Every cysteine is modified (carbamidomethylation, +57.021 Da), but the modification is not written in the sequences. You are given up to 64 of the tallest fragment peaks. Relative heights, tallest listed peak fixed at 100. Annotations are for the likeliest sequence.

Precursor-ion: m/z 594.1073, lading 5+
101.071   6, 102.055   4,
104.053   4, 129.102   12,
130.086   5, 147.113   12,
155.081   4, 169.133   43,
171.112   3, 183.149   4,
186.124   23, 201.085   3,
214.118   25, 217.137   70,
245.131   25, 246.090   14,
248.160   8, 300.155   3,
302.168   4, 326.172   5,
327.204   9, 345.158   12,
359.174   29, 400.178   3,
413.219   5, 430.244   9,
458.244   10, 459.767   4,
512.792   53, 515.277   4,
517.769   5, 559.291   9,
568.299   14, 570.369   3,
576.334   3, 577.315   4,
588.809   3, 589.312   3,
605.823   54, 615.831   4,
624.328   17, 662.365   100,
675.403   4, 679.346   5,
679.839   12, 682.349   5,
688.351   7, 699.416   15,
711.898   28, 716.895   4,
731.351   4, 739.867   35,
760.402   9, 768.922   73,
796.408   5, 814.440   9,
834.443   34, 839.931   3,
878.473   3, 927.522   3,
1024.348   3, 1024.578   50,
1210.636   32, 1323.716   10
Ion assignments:
101.071	imm. Q
102.055	imm. E
129.102	y1-H2O
130.086	y1-NH3
147.113	y1
248.160	y2
459.767	y8²⁺
515.277	y9-H2O²⁺
517.769	b9²⁺
559.291	b10-H2O²⁺
568.299	b10²⁺
576.334	y5
588.809	y10²⁺
589.312	y10²⁺ 13C
615.831	b11-H2O²⁺
624.328	y11²⁺
675.403	y6
679.346	y12-H2O²⁺
679.839	y12-NH3²⁺
682.349	b12²⁺
688.351	y12²⁺
731.351	b13-NH3²⁺
739.867	b13²⁺
760.402	b7-H2O
796.408	b14²⁺
Hits: {"KALQEAHQQTLDDLQAEEDKVNTLTK": 0.90}
Modified residues: none; Formula: C125H208N36O47; Mass error: +0.3 ppm; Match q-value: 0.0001; Residues whose order the peaks leave open: K1-Q9, L11-D12, D19-K20, N22-L24
Further peaks fit a co-eluting peptide: IMNVIGEPIDERGPIK, 3+, precursor 594.33. Ions: b2 245.131, b3 359.174, b4 458.244, y5 570.369, y6 699.416, y7 814.440, y8 927.522, y9 1024.578, y11 1210.636

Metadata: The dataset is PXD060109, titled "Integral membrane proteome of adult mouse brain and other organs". Organism: Mus musculus. Membrane preparations extracted with 100 mM Na2CO3 pH 11, pellets solubilized in ComplexioLyte91, short SDS-PAGE, in-gel tryptic digestion; nanoLC C18 reversed-phase, LTQ Orbitrap XL (also Q Exactive HF-X), label-free quantification. Sample details: genotype: wild type; material: skeletal muscle; extract: integral membrane fraction (carbonate-extracted); time: adult. The proteins underwent trypsin digestion.